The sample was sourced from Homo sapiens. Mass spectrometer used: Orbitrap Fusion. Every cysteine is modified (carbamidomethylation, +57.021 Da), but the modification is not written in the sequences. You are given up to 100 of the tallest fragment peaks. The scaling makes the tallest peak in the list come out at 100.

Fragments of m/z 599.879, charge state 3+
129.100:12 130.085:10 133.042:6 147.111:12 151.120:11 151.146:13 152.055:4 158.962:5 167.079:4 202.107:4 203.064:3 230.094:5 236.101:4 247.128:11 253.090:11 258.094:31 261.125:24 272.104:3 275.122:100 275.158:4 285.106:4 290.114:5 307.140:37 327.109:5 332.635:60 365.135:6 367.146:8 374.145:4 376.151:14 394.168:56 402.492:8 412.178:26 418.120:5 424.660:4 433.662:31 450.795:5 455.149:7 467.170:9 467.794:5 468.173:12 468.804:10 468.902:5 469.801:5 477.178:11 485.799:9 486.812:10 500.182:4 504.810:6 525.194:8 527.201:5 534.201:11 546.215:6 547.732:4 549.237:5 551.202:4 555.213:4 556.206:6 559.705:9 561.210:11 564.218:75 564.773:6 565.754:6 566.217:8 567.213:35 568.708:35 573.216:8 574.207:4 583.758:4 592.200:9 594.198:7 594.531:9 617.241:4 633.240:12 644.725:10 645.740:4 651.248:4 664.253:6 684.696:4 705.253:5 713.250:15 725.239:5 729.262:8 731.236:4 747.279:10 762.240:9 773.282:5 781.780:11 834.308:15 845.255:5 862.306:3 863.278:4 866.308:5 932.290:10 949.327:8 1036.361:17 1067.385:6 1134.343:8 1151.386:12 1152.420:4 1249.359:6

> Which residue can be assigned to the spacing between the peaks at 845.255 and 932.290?
For a gap of 87.035, the match is serine (S), with residue mass 87.032.

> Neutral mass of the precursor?
Neutral mass = 3 × (m/z − 1.00728) = 1796.615 Da.

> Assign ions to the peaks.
{"y1 +K": 147.111, "y2 +C": 307.140, "y3 +C": 467.170, "y4 +P": 564.218, "y6 +NS(+79.97)": 845.255, "y7 +S": 932.290, "y9 +SD": 1134.343, "y10 +D": 1249.359, "y12++ +HH": 762.240, "b2 +HH": 275.122, "b3 +H": 412.178, "b4 +H": 549.237, "b5 +D": 664.253, "b5++": 332.635, "b6++ +S": 376.151, "b7 +D": 866.308, "b7++": 433.662, "b8++ +S": 477.178, "b9 +N": 1067.385, "b9++": 534.201, "y1-H2O": 129.100, "y1-NH3": 130.085, "y2-NH3": 290.114, "y4-H2O": 546.215, "y5-H3PO4": 633.240, "y6-H3PO4": 747.279, "y6-H3PO4++": 374.145, "y7-H3PO4": 834.308, "y8-H3PO4": 949.327, "y9-H3PO4": 1036.361, "y10-H3PO4": 1151.386, "y11-H3PO4++": 644.725, "y12-H3PO4++": 713.250, "y13-H3PO4++": 781.780, "b3-H2O": 394.168, "b6-H2O++": 367.146, "b7-H2O++": 424.660, "b8-H2O++": 468.173, "b9-H2O++": 525.194, "b10-H3PO4++": 568.708, "b11-H3PO4++": 617.241, "a2": 247.128, "p-H3PO4+++": 567.213, "p-NH3+++": 594.198, "internal DS": 203.064, "internal HD": 253.090, "internal PCC": 418.120, "internal HDSD": 455.149, "internal HHHD": 527.201, "imm C(cam)": 133.042, "p-NH3+++ isotope": 594.531}

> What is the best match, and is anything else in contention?
HHHHDSDSNS(+79.97)PCCK (99%)